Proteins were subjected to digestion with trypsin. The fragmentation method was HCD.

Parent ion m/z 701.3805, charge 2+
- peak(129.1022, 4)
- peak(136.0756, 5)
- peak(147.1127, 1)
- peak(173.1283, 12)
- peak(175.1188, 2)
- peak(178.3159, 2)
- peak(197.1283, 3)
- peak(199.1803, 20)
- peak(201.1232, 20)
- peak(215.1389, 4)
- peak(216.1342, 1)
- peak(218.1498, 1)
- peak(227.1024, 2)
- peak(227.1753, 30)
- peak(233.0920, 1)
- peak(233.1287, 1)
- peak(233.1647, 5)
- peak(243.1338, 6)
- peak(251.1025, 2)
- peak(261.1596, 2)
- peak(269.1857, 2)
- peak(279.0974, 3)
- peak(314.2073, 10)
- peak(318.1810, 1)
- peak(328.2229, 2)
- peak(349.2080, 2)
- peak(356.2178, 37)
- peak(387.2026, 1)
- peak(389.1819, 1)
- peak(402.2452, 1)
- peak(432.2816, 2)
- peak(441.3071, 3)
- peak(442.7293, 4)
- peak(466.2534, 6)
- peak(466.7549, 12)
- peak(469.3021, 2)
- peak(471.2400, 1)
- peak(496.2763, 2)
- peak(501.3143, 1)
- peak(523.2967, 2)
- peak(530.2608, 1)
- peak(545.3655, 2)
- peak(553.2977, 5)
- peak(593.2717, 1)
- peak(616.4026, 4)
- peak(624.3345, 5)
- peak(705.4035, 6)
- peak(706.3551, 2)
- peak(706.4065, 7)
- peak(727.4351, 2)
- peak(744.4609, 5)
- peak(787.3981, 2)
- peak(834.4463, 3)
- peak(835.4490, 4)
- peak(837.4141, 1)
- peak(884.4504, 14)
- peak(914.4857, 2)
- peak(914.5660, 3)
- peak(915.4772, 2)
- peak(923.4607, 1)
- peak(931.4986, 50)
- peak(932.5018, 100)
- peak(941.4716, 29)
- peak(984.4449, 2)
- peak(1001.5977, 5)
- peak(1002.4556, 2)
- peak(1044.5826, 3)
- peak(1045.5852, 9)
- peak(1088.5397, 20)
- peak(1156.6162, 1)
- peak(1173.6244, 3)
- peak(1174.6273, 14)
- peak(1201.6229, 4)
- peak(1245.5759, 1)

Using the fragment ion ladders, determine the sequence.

Neutral precursor mass: 1400.746 Da, from m/z 701.3805 at charge 2+.

y series, C-terminal residue first, counted from water plus a proton (19.018):
y1 147.1127: +128.0949 = K
y3 349.2080: +202.0953 = a gap (could be A + M, or T + T, in either order)
y4 496.2763: +147.0683 = F
y5 553.2977: +57.0214 = G
y6 624.3345: +71.0368 = A
y7 787.3981: +163.0636 = Y
y8 884.4504: +97.0523 = P
y9 941.4716: +57.0212 = G
y10 1088.5397: +147.0681 = F
y11 1201.6229: +113.0832 = L/I
Spacing between the final y ion and MH+: 200.13 = a gap (could be L/I + S, or T + V, in either order)

Take a proton (1.007) as the start and read the b series from the N-terminus:
b2 201.1232: +200.1159 = a gap (could be L/I + S, or T + V, in either order)
b3 314.2073: +113.0841 = L/I

From these steps alone: <gap 200.1159>LFGPYAGF<gap 202.0953>K. L is written for L/I.

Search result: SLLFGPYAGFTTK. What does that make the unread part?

200.1159 Da is SL, whose residues add up to 200.116.
202.0953 Da is TT, whose residues add up to 202.095.
Its calculated mass is 1400.734 Da, and the precursor gives 1400.746.

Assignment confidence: probable, 90%
Explained peaks: [(129.1022, "y1-H2O"), (136.0756, "imm(Y)"), (147.1127, "y1"), (173.1283, "a2"), (201.1232, "b2"), (314.2073, "b3"), (318.1810, "internal LFG"), (349.2080, "y3"), (389.1819, "internal GPYA"), (442.7293, "y8++"), (471.2400, "y9++"), (496.2763, "y4"), (553.2977, "y5"), (624.3345, "y6"), (787.3981, "y7"), (884.4504, "y8"), (923.4607, "y9-H2O"), (941.4716, "y9"), (1088.5397, "y10"), (1201.6229, "y11")]